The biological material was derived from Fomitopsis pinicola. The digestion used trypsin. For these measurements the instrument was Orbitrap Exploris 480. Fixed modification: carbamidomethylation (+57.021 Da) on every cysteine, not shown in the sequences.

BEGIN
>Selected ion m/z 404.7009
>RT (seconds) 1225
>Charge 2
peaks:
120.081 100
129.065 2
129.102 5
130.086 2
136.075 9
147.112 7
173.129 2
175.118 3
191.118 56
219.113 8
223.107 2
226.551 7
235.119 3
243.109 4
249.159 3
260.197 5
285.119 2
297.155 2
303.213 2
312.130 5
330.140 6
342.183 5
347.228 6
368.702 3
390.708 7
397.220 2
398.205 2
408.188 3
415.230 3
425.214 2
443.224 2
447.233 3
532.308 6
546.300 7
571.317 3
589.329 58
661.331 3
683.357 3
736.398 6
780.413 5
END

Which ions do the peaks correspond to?
- Imm-F, 120.081
- y1, 175.118
- y4, 447.233
- y5, 546.300
- y6, 661.331

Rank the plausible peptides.
FDVNASR [confident]

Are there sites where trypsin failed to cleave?
No site was missed.

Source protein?
NAD-binding protein (FOMPIDRAFT_74290, S8G0S5, Fomitopsis schrenkii), residues 65 to 71.